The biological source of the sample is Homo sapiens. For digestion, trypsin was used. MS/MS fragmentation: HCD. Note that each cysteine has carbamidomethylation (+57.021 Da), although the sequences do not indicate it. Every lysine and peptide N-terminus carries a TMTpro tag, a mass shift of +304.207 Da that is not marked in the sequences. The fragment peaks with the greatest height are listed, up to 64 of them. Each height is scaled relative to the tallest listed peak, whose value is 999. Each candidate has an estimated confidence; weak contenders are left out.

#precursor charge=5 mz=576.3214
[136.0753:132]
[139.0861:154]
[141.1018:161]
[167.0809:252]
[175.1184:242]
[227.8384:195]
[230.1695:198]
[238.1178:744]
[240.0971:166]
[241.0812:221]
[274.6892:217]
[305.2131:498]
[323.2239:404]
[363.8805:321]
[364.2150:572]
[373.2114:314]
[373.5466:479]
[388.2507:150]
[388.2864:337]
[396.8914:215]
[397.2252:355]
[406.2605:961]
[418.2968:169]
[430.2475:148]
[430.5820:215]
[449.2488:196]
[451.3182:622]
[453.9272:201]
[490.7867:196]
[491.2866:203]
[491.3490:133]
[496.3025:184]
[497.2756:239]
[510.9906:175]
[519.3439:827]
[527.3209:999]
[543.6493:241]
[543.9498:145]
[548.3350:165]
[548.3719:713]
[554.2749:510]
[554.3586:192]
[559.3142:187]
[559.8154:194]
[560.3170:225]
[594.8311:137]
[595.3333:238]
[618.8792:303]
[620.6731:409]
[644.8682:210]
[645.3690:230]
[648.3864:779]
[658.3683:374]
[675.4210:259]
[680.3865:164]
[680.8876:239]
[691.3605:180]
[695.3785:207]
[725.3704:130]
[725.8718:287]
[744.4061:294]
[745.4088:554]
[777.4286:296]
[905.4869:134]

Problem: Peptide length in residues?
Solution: Residue count: 16.

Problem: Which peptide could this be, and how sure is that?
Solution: TIEEQLDEEHLESHKK
Chance of being right: 99%

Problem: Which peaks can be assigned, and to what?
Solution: 451.32 -> y1 | 554.36 -> y4 2+ | 618.88 -> y5 2+ | 675.42 -> y6 2+ | 496.30 -> y7 3+ | 620.67 -> y10 3+ | 658.37 -> y11 3+ | 406.26 -> b1 | 519.34 -> b2 | 648.39 -> b3 | 777.43 -> b4 | 905.49 -> b5 | 491.35 -> a2 | 305.21 -> tag ion

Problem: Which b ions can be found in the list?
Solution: b1, b2, b3, b4 and b5.

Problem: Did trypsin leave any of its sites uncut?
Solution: Yes; the enzyme missed 1, after K15.